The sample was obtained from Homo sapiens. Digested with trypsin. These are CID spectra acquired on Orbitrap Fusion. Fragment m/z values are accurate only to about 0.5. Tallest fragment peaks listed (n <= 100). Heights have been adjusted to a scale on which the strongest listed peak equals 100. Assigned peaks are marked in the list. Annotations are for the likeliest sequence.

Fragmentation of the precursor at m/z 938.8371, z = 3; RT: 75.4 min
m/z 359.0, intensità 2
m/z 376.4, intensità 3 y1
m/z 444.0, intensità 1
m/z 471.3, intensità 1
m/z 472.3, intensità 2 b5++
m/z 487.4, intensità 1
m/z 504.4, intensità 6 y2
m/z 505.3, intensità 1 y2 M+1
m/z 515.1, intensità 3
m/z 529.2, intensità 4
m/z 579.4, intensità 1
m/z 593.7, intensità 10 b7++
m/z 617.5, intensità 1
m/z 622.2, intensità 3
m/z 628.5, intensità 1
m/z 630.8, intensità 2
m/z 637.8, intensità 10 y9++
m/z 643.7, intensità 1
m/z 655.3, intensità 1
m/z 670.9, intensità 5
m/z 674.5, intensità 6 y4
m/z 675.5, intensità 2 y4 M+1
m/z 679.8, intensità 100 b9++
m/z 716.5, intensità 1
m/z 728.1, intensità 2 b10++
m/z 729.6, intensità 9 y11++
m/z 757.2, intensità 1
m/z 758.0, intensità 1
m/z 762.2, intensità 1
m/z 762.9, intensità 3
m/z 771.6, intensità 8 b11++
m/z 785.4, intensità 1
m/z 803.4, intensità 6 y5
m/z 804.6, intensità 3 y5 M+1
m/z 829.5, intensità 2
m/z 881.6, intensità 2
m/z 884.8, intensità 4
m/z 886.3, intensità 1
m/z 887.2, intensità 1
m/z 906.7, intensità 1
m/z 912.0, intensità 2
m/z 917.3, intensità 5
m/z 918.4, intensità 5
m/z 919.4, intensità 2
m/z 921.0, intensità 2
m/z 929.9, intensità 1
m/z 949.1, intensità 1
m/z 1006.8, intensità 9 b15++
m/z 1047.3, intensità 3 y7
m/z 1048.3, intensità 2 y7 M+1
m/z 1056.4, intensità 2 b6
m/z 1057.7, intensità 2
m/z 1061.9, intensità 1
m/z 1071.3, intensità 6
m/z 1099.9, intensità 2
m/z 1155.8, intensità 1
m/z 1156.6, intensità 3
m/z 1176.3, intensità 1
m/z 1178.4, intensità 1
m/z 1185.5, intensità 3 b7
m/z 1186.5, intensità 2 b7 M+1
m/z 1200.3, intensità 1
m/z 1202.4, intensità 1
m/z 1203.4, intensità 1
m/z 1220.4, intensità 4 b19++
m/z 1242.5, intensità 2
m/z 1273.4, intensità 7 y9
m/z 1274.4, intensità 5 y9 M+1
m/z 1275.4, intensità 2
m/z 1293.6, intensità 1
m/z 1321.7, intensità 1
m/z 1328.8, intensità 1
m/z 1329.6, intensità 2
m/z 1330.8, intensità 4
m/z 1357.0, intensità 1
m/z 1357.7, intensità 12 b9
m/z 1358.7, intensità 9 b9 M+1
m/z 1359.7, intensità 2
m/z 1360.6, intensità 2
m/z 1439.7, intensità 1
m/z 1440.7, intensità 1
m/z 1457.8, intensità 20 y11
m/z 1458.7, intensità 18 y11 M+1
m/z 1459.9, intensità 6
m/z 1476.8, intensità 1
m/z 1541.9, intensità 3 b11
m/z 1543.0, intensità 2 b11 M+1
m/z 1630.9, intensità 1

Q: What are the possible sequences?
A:
#1 (tmt)-K(tmt)ELGGLEGDPSPEEDEGIQK(tmt) [99%]

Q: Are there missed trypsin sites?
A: Yes, 1: after K1.

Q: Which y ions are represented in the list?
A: y1, y2, y4, y5, y7, y9 and y11.

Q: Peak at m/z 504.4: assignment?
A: The ion y2 gives the peak at m/z 504.4; it corresponds to the last 2 residues (QK), charge 1+.